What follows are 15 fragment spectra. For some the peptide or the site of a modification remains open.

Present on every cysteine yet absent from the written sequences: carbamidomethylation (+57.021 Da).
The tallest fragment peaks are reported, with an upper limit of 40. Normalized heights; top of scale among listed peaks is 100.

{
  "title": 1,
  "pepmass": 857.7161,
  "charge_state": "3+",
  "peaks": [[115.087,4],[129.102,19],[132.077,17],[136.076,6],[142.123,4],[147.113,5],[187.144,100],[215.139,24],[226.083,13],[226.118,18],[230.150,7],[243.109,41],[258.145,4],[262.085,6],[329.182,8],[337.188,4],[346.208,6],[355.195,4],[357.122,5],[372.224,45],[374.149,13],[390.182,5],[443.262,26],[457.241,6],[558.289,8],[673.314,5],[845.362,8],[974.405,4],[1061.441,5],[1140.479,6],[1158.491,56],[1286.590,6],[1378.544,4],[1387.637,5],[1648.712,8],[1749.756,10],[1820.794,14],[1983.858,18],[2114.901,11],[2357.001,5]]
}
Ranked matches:
#1 TINQMYATTCTKPSEGDDDAPQK - 99%
Molecular formula: C105H167N29O42S2
Precursor error: -0.0 ppm
Backbone bonds with an ion: 18 of 22
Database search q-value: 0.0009
Interpreted peaks: 129.102 -> y1-H2O+; 136.076 -> imm Y; 147.113 -> y1+; 187.144 -> a2+; 215.139 -> b2+; 226.118 -> PQ internal; 230.150 -> TK internal; 243.109 -> NQ internal; 258.145 -> y2-NH3+; 262.085 -> TC internal; 329.182 -> b3+; 355.195 -> y3-NH3+; 372.224 -> y3+; 374.149 -> NQM internal; 390.182 -> CTK internal; 443.262 -> y4+; 457.241 -> b4+; 558.289 -> y5+; 673.314 -> y6+; 845.362 -> y8+; 974.405 -> y9+; 1061.441 -> y10+; 1140.479 -> y11-H2O+; 1158.491 -> y11+; 1286.590 -> y12+; 1387.637 -> y13+; 1648.712 -> y15+; 1749.756 -> y16+; 1820.794 -> y17+; 1983.858 -> y18+; 2114.901 -> y19+; 2357.001 -> y21+

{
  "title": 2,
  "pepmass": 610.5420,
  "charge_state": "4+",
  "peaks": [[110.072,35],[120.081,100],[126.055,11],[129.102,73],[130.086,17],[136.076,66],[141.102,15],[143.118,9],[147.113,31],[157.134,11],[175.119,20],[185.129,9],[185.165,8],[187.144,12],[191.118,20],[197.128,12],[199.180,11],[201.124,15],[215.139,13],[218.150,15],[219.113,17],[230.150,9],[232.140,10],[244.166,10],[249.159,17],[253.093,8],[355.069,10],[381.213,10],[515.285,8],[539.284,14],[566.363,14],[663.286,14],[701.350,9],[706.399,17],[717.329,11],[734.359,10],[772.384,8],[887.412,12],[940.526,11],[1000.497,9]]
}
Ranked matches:
#1 APEHGGNVEFTKFEDLESAYAK - 90%
Molecular formula: C109H159N27O37
Precursor error: -0.1 ppm
Backbone bonds with an ion: 6 of 21
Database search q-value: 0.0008
From protein: Tyrosine--tRNA ligase (LOC126913064, A0A2H1V1Y3)
Species: Spodoptera frugiperda
Interpreted peaks: 110.072 -> imm H; 120.081 -> imm F; 129.102 -> y1-H2O+; 130.086 -> y1-NH3+; 136.076 -> imm Y; 141.102 -> a2+; 147.113 -> y1+; 201.124 -> y2-NH3+; 218.150 -> y2+; 230.150 -> TK internal; 381.213 -> y3+; 539.284 -> y5+; 663.286 -> b7+; 701.350 -> y12++

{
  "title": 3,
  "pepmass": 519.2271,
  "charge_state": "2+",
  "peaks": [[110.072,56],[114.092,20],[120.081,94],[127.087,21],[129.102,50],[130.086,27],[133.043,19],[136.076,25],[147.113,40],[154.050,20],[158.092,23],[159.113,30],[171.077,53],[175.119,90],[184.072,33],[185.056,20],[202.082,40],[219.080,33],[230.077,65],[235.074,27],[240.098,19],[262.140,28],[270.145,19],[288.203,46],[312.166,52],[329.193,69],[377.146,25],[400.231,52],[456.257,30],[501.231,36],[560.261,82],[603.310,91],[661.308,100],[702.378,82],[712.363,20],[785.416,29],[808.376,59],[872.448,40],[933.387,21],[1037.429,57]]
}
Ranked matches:
#1 NDFTCAPGR - 99%
Molecular formula: C42H64N14O15S
Precursor error: +0.0 ppm
Backbone bonds with an ion: 6 of 8
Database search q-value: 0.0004
Interpreted peaks: 120.081 -> imm F; 133.043 -> imm C(cam); 158.092 -> y1-NH3+; 175.119 -> y1+; 202.082 -> a2+; 230.077 -> b2+; 312.166 -> y3-NH3+; 329.193 -> y3+; 377.146 -> b3+; 400.231 -> y4+; 560.261 -> y5+; 661.308 -> y6+; 808.376 -> y7+

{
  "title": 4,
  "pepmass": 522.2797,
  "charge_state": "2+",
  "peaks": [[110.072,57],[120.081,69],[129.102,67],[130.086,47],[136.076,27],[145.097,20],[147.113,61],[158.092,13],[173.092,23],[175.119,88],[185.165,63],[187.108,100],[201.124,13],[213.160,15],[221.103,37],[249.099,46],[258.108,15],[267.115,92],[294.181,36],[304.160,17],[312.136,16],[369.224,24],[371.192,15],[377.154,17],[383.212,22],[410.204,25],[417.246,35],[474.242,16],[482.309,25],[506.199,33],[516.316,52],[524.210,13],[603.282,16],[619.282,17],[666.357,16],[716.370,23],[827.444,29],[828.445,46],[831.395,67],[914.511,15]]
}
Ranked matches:
#1 EHQEILFK - 99%
Molecular formula: C48H74N12O14
Precursor error: +0.1 ppm
Backbone bonds with an ion: 4 of 7
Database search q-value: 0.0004
Interpreted peaks: 110.072 -> imm H; 120.081 -> imm F; 129.102 -> y1-H2O+; 130.086 -> y1-NH3+; 147.113 -> y1+; 249.099 -> b2-H2O+; 294.181 -> y2+; 371.192 -> QEI internal; 377.154 -> b3-H2O+; 506.199 -> b4-H2O+; 524.210 -> b4+; 619.282 -> b5-H2O+; 914.511 -> y7+

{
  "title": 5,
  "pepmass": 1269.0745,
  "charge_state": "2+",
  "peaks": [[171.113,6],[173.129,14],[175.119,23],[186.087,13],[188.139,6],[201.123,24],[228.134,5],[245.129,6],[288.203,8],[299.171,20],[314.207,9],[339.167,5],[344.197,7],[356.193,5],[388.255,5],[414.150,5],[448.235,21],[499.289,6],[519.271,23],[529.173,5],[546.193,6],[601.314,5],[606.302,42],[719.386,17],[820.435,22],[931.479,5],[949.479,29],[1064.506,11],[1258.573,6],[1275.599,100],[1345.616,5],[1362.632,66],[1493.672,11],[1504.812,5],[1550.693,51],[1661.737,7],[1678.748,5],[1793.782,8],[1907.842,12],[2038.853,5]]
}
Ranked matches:
#1 SLLGQMNDQGMSPNDETLSACLR - 99%
Molecular formula: C101H169N31O39S3
Precursor error: -0.5 ppm
Backbone bonds with an ion: 18 of 22
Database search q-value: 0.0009
Interpreted peaks: 171.113 -> LG internal; 173.129 -> a2+; 175.119 -> y1+; 186.087 -> GQ internal; 201.123 -> b2+; 288.203 -> y2+; 299.171 -> LGQ internal; 314.207 -> b3+; 448.235 -> y3+; 499.289 -> b5+; 519.271 -> y4+; 606.302 -> y5+; 719.386 -> y6+; 820.435 -> y7+; 949.479 -> y8+; 1064.506 -> y9+; 1258.573 -> y11-NH3+; 1275.599 -> y11+; 1345.616 -> y12-NH3+; 1362.632 -> y12+; 1493.672 -> y13+; 1550.693 -> y14+; 1661.737 -> y15-NH3+; 1678.748 -> y15+; 1793.782 -> y16+; 2038.853 -> y18+

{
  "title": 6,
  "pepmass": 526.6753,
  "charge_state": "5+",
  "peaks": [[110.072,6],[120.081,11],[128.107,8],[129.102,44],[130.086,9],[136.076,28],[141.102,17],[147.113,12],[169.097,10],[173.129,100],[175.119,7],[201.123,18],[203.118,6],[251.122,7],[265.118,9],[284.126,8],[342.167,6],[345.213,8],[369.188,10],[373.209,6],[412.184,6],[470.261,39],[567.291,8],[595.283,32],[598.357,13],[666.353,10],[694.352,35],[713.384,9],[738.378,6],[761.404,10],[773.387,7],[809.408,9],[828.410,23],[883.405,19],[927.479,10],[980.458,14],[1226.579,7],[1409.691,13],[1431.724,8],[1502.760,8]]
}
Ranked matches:
#1 TVPRDPEVPTKPADGAAVDDKPPEK - 90%
Molecular formula: C114H185N31O40
Precursor error: +0.2 ppm
Backbone bonds with an ion: 10 of 24
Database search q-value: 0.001
Interpreted peaks: 129.102 -> y1-H2O+; 130.086 -> y1-NH3+; 141.102 -> PA-CO internal; 147.113 -> y1+; 169.097 -> PA internal; 173.129 -> a2+; 201.123 -> b2+; 284.126 -> PAD internal; 369.188 -> PRD internal; 373.209 -> y3+; 412.184 -> PADGA internal; 470.261 -> y4+; 595.283 -> PRDPE internal; 598.357 -> y5+; 666.353 -> b6+; 694.352 -> PRDPEV internal; 713.384 -> y6+; 828.410 -> y7+; 927.479 -> y8+; 1409.691 -> y14+

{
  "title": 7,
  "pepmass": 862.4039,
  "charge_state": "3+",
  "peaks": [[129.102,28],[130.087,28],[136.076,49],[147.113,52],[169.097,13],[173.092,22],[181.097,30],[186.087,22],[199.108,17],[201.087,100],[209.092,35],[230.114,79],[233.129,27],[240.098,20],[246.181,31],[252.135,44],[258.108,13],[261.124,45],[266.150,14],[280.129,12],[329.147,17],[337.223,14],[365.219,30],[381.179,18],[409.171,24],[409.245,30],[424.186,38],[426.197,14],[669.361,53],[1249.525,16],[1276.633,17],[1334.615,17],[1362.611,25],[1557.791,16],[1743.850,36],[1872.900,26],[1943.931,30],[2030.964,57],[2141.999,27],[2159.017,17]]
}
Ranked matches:
#1 EPAEQSAEGENRPMYNLPYYVK - 90%
Molecular formula: C114H169N29O38S
Precursor error: -0.2 ppm
Backbone bonds with an ion: 10 of 21
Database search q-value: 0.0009
From protein: SFRICE_003268 (SFRICE_003268, A0A2H1VLD8)
Species: Spodoptera frugiperda
Interpreted peaks: 129.102 -> y1-H2O+; 130.087 -> y1-NH3+; 136.076 -> imm Y; 147.113 -> y1+; 169.097 -> PA internal; 173.092 -> AE-CO internal; 199.108 -> a2+; 201.087 -> AE internal; 209.092 -> b2-H2O+; 230.114 -> EQ-CO internal; 233.129 -> PY-CO internal; 240.098 -> EQ-H2O internal; 246.181 -> y2+; 258.108 -> EQ internal; 261.124 -> PY internal; 280.129 -> b3-H2O+; 329.147 -> AEQ internal; 409.171 -> b4-H2O+; 409.245 -> y3+; 424.186 -> PYY internal; 426.197 -> PAEQ internal; 669.361 -> y5+; 1557.791 -> y12+; 1743.850 -> y14+; 1872.900 -> y15+; 1943.931 -> y16+; 2030.964 -> y17+; 2141.999 -> y18-NH3+; 2159.017 -> y18+

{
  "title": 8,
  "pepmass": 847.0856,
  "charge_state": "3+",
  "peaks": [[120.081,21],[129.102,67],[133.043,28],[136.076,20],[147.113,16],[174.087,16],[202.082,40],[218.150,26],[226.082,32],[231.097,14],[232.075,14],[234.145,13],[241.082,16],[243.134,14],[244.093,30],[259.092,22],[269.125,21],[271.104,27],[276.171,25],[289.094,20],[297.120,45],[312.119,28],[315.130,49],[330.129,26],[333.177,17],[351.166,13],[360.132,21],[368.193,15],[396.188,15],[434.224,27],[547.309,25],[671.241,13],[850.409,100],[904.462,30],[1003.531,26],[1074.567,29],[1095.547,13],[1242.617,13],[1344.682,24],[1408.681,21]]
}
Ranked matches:
#1 ENAVIEAEFKPILENCM[+15.9949]STLSK - 60%
Interpreted peaks: 120.081 -> imm F; 129.102 -> y1-H2O+; 133.043 -> imm C(cam); 147.113 -> y1+; 226.082 -> b2-H2O+; 234.145 -> y2+; 244.093 -> b2+; 297.120 -> b3-H2O+; 312.119 -> EAE-H2O internal; 315.130 -> b3+; 330.129 -> EAE internal; 396.188 -> b4-H2O+; 1344.682 -> y12-CH4SO+; 1408.681 -> y12+

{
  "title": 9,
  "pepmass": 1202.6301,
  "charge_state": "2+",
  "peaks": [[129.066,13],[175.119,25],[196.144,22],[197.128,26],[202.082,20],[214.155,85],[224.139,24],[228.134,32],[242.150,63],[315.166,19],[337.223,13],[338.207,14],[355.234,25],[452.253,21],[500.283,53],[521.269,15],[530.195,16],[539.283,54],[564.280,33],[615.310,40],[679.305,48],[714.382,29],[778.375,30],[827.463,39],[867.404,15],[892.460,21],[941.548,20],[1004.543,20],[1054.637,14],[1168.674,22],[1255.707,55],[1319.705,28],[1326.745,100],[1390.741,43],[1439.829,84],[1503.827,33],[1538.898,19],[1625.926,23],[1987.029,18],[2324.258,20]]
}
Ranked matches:
#1 QIINSCSVIASNLLLVDEIM[+15.9949]R - 50%
#2 QILNSCSVIASNLLLVDEIM[+15.9949]R - 40%
Leucine and isoleucine cannot be told apart here.
Interpreted peaks, assuming the first: 175.119 -> y1+; 214.155 -> a2+; 224.139 -> b2-H2O+; 242.150 -> b2+; 315.166 -> INS internal; 337.223 -> b3-H2O+; 338.207 -> b3-NH3+; 355.234 -> b3+; 452.253 -> b4-NH3+; 500.283 -> y4-CH4SO+; 539.283 -> b5-NH3+; 564.280 -> y4+; 615.310 -> y5-CH4SO+; 679.305 -> y5+; 714.382 -> y6-CH4SO+; 778.375 -> y6+; 827.463 -> y7-CH4SO+; 1004.543 -> y8+

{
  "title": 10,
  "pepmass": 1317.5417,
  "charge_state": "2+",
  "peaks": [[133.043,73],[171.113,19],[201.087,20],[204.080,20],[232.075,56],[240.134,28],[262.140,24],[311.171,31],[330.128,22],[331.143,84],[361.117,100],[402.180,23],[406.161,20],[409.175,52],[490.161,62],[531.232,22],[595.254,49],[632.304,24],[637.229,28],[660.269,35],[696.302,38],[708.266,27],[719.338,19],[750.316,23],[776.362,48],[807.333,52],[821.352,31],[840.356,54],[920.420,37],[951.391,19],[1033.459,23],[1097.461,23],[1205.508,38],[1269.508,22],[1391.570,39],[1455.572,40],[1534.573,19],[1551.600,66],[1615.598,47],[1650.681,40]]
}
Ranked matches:
#1 AVCAEEFLVCGEGDEQGSTWM[+15.9949]DK - 99%
Molecular formula: C109H164N28O42S3
Precursor error: -1.2 ppm
Backbone bonds with an ion: 15 of 22
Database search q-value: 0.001
Interpreted peaks: 133.043 -> imm C(cam); 171.113 -> b2+; 201.087 -> AE internal; 204.080 -> CA-CO internal; 232.075 -> CA internal; 262.140 -> y2+; 330.128 -> AEE internal; 331.143 -> b3+; 361.117 -> CAE internal; 402.180 -> b4+; 406.161 -> EEF internal; 409.175 -> y3+; 490.161 -> CAEE internal; 595.254 -> y4+; 632.304 -> y5-CH4SO+; 660.269 -> b6+; 696.302 -> y5+; 719.338 -> y6-CH4SO+; 776.362 -> y7-CH4SO+; 807.333 -> b7+; 840.356 -> y7+; 920.420 -> b8+; 951.391 -> y8-NH3+; 1033.459 -> y9-CH4SO+; 1097.461 -> y9+; 1205.508 -> y11-CH4SO+; 1269.508 -> y11+; 1391.570 -> y13-CH4SO+; 1455.572 -> y13+; 1551.600 -> y14-CH4SO+; 1615.598 -> y14+

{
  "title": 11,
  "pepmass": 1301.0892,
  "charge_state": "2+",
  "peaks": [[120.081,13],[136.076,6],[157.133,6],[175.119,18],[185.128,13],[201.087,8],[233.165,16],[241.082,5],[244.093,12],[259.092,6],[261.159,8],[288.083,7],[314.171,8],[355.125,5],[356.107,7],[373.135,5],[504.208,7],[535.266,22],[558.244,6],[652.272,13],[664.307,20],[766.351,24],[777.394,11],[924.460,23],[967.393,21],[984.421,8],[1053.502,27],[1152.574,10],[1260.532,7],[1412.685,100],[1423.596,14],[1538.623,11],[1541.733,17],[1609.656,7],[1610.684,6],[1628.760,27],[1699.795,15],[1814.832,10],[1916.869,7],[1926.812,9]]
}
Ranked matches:
#1 LAEEDQTDASEPYVEFIESCLR - 99%
Molecular formula: C111H169N27O43S
Precursor error: +1.9 ppm
Backbone bonds with an ion: 15 of 21
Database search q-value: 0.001
Interpreted peaks: 120.081 -> imm F; 136.076 -> imm Y; 157.133 -> a2+; 175.119 -> y1+; 185.128 -> b2+; 201.087 -> AE internal; 233.165 -> FI-CO internal; 241.082 -> EE-H2O internal; 244.093 -> DQ internal; 259.092 -> EE internal; 261.159 -> FI internal; 314.171 -> b3+; 355.125 -> EDQ-H2O internal; 373.135 -> EDQ internal; 535.266 -> y4+; 558.244 -> b5+; 664.307 -> y5+; 777.394 -> y6+; 924.460 -> y7+; 1053.502 -> y8+; 1152.574 -> y9+; 1412.685 -> y11+; 1541.733 -> y12+; 1628.760 -> y13+; 1699.795 -> y14+; 1814.832 -> y15+

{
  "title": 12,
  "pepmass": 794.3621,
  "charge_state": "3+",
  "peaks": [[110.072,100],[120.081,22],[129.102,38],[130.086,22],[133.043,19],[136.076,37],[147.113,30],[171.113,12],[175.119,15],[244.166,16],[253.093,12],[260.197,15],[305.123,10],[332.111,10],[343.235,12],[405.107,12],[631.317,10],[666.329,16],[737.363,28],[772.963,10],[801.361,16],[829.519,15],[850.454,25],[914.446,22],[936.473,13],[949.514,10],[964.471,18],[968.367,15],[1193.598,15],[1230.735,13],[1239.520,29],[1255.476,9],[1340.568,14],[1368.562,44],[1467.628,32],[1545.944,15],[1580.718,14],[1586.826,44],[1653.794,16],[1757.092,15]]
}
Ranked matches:
#1 IGTHDGVFHCDEVLACYM[+15.9949]LK - 90%
Molecular formula: C103H157N27O32S3
Precursor error: -0.2 ppm
Backbone bonds with an ion: 8 of 19
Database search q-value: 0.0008
Interpreted peaks: 110.072 -> imm H; 120.081 -> imm F; 129.102 -> y1-H2O+; 130.086 -> y1-NH3+; 133.043 -> imm C(cam); 136.076 -> imm Y; 147.113 -> y1+; 171.113 -> b2+; 244.166 -> a3+; 253.093 -> HD internal; 260.197 -> y2+; 343.235 -> y3-CH4SO+; 405.107 -> CDE internal; 666.329 -> y5-CH4SO+; 737.363 -> y6-CH4SO+; 801.361 -> y6+; 850.454 -> y7-CH4SO+; 914.446 -> y7+; 936.473 -> a9+; 949.514 -> y8-CH4SO+; 964.471 -> b9+; 1239.520 -> b11+; 1340.568 -> a12+; 1368.562 -> b12+; 1467.628 -> b13+; 1580.718 -> b14+

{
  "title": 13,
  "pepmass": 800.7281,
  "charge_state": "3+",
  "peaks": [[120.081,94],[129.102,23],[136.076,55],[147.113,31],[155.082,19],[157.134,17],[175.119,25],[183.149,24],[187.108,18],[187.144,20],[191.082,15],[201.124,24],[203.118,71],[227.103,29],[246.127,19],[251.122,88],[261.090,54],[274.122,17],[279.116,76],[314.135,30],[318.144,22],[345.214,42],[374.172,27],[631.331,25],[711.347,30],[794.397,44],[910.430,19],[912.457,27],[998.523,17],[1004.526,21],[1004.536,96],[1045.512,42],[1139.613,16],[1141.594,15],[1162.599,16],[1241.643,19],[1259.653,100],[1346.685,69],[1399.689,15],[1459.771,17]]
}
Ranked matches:
#1 FMVSPESYISPGTPLYATHFR - 90%
Molecular formula: C112H162N26O31S
Precursor error: +0.2 ppm
Backbone bonds with an ion: 9 of 20
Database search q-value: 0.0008
Interpreted peaks: 120.081 -> imm F; 136.076 -> imm Y; 155.082 -> PG internal; 175.119 -> y1+; 187.108 -> VS internal; 201.124 -> IS internal; 227.103 -> PE internal; 251.122 -> a2+; 279.116 -> b2+; 314.135 -> SPE internal; 631.331 -> y5+; 794.397 -> y6+; 1004.536 -> y8+; 1162.599 -> y10+; 1241.643 -> y11-H2O+; 1259.653 -> y11+; 1346.685 -> y12+; 1459.771 -> y13+

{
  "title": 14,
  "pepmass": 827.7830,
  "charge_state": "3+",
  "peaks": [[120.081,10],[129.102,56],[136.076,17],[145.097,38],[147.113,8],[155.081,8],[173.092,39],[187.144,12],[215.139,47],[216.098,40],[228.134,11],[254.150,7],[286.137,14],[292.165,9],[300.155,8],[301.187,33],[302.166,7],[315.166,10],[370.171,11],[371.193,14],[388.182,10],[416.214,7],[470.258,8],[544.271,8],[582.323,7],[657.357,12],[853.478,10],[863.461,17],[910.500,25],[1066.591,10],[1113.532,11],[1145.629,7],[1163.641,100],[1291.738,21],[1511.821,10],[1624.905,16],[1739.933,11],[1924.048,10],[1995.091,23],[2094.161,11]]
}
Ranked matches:
#1 TASQVAALDIGYKPGVGPVLQDGPK - 99%
Molecular formula: C111H181N29O35
Precursor error: -0.1 ppm
Backbone bonds with an ion: 18 of 24
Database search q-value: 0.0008
Interpreted peaks: 129.102 -> y1-H2O+; 136.076 -> imm Y; 145.097 -> a2+; 147.113 -> y1+; 155.081 -> b2-H2O+; 173.092 -> b2+; 216.098 -> SQ internal; 228.134 -> QV internal; 254.150 -> PGV internal; 286.137 -> DIG internal; 292.165 -> YK internal; 300.155 -> ALD internal; 301.187 -> y3+; 315.166 -> SQV internal; 370.171 -> b4-H2O+; 371.193 -> AALD internal; 388.182 -> b4+; 416.214 -> y4+; 544.271 -> y5+; 582.323 -> y12++; 657.357 -> y6+; 853.478 -> y8+; 863.461 -> b18++; 910.500 -> y9+; 1066.591 -> y11+; 1145.629 -> y12-H2O+; 1163.641 -> y12+; 1291.738 -> y13+; 1511.821 -> y15+; 1624.905 -> y16+; 1739.933 -> y17+; 1924.048 -> y19+; 1995.091 -> y20+; 2094.161 -> y21+

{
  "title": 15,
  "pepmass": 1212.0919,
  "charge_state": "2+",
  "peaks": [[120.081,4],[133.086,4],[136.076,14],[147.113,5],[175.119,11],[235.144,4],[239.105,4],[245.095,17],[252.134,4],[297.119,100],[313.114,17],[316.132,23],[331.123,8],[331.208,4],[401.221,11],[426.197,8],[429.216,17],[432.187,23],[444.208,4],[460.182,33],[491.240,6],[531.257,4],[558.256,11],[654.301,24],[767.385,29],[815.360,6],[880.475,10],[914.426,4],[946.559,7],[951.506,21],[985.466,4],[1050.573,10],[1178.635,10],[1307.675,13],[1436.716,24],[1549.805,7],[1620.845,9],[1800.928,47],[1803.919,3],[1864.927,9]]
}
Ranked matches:
#1 [-17.0265]-QGQYVPM[+15.9949]AIEEQVAIIYCGVR - 99%
Molecular formula: C107H167N27O33S2
Precursor error: +1.3 ppm
Backbone bonds with an ion: 16 of 20
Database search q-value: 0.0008
Interpreted peaks: 136.076 -> imm Y; 175.119 -> y1+; 245.095 -> PM[+15.9949] internal; 297.119 -> b3+; 316.132 -> PM[+15.9949]A internal; 331.208 -> y3+; 429.216 -> PM[+15.9949]AI internal; 432.187 -> a4+; 460.182 -> b4+; 491.240 -> y4+; 558.256 -> PM[+15.9949]AIE internal; 654.301 -> y5+; 767.385 -> y6+; 880.475 -> y7+; 951.506 -> y8+; 1050.573 -> y9+; 1178.635 -> y10+; 1307.675 -> y11+; 1436.716 -> y12+; 1549.805 -> y13+; 1620.845 -> y14+; 1800.928 -> y16-CH4SO+; 1864.927 -> y16+

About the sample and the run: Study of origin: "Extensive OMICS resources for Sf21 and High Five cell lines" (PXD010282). Species listed for the study: Spodoptera frugiperda and Trichoplusia ni. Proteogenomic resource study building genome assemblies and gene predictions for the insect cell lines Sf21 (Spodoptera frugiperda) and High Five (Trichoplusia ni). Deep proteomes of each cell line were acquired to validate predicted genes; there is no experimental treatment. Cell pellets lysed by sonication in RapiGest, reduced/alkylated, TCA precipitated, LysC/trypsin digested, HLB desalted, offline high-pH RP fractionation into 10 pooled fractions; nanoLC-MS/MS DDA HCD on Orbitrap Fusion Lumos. enzyme=trypsin. These are deconvoluted peaks, so an ion of higher charge, the precursor included, can appear at its 1+ m/z.